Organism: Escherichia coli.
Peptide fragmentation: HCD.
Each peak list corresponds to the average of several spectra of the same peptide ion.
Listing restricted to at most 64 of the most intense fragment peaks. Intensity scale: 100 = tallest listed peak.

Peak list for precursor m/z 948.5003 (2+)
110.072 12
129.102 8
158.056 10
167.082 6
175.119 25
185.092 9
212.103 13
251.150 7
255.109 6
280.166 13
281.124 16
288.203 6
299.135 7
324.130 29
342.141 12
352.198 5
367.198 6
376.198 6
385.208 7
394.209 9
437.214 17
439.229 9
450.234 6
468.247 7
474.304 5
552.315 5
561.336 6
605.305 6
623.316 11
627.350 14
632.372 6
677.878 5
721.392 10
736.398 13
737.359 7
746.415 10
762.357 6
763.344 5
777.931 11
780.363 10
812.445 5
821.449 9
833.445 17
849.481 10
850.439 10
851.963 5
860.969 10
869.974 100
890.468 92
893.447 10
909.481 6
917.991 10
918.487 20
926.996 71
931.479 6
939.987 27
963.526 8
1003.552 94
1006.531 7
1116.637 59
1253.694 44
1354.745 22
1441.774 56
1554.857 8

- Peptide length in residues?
  Length: 18 residues.

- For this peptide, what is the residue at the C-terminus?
  R, arginine.

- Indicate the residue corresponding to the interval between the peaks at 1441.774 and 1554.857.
  The distance between the peaks is 113.083, which fits the residue mass of leucine or isoleucine (L/I), 113.084.

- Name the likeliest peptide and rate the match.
  [+43.0058]-NPSISTHLLGSNASSVIR
Confidence: secure
Other possibilities: n/a

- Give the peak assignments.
  175.12 y(1); 288.20 y(2); 474.30 y(4); 561.34 y(5); 632.37 y(6); 746.42 y(7); 833.45 y(8); 890.47 y(9); 1003.55 y(10); 1116.64 y(11); 1253.69 y(12); 627.35 y(12)++; 1354.75 y(13); 677.88 y(13)++; 1441.77 y(14); 721.39 y(14)++; 1554.86 y(15); 777.93 y(15)++; 821.45 y(16)++; 869.97 y(17)++; 158.06 b(1); 255.11 b(2); 342.14 b(3); 780.36 b(7); 893.45 b(8); 1006.53 b(9); 812.45 y(16)-H2O++; 860.97 y(17)-H2O++; 324.13 b(3)-H2O; 437.21 b(4)-H2O; 762.36 b(7)-H2O; 763.34 b(7)-NH3; 939.99 prec-NH3++; 167.08 int PS-H2O; 185.09 int PS; 251.15 int HL; 352.20 int THL; 385.21 int PSIS; 439.23 int ISTH; 623.32 int PSISTH; 110.07 imm. H